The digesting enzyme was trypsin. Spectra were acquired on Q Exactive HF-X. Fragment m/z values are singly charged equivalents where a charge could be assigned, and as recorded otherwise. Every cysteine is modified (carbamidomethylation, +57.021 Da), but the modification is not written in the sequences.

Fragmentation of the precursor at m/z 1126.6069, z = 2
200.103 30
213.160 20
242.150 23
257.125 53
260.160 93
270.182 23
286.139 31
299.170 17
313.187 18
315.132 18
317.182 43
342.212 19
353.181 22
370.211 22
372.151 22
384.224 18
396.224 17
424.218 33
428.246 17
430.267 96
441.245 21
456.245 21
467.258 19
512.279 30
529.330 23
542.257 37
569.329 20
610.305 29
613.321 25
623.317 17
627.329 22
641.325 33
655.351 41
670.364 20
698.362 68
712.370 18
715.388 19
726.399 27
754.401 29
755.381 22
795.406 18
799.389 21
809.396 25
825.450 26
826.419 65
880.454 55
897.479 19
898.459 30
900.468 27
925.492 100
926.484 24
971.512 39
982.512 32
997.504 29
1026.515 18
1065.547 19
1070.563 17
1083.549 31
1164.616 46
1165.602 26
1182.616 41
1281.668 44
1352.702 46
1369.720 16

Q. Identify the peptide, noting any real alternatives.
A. AQGIAAWQVGTVVAGQGEVLGLQ
ID confidence: firm, 99%

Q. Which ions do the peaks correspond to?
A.
mz,ion
200.103,b2
213.160,int(VL)
242.150,y2-H2O
257.125,b3
260.160,y2
270.182,int(VVA)
286.139,int(GEV)
299.170,y3-H2O
313.187,int(GIAA)
315.132,int(QGE)
317.182,y3
342.212,a4
353.181,b4-NH3
370.211,b4
372.151,int(GQGE)
424.218,b5-NH3
430.267,y4
441.245,b5
512.279,b6
529.330,y5
670.364,a7
698.362,b7
715.388,y7
809.396,b8-NH3
825.450,y8-H2O
826.419,b8
900.468,y9
925.492,b9
971.512,y10
982.512,b10
1065.547,b11-H2O
1070.563,y11
1083.549,b11
1164.616,b12-H2O
1165.602,b12-NH3
1182.616,b12

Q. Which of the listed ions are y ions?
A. y2, y3, y4, y5, y7, y9, y10 and y11.

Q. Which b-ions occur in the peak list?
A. b2, b3, b4, b5, b6, b7, b8, b9, b10, b11 and b12.